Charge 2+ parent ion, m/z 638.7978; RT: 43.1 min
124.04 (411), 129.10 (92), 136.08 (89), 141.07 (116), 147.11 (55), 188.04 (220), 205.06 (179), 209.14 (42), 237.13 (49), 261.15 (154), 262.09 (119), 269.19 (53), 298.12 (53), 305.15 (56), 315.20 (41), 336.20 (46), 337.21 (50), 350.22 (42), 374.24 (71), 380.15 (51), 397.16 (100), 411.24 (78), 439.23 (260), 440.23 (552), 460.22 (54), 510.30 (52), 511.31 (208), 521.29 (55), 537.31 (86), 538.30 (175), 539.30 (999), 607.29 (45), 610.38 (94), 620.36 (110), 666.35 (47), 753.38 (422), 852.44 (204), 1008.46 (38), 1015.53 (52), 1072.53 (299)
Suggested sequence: GM[+15.9949]GYVSEYLNK 99%
PTMs: oxidation on M2 | Chemical formula: C56H85N13O19S | Matched intensity: 35% | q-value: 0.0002 | Source protein: Carboxypeptidase Y homolog A (cpyA, Q2TYA1) | Organism: Aspergillus oryzae | Precursor neutral mass: 1275.581 Da | Residues whose order the peaks leave open: G1-M2
Marked peaks: 129.10 [y1-18] | 136.08 [immonium Y] | 141.07 [b2-64] | 147.11 [y1] | 205.06 [b2] | 261.15 [y2] | 262.09 [b3] | 374.24 [y3] | 380.15 [internal-SEY] | 460.22 [b5-64] | 537.31 [y4] | 666.35 [y5] | 753.38 [y6] | 852.44 [y7] | 1015.53 [y8] | 1072.53 [y9]

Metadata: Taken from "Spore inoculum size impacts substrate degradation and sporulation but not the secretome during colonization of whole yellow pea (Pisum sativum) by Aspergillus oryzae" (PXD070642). Species listed for the study: Lathyrus oleraceus and Aspergillus oryzae RIB40. Sample conditions: material: aqueous extract of colonized pea; time: 7 days; medium: whole yellow pea (solid-state fermentation). Digested with trypsin. Which instrument? Orbitrap Exploris 480.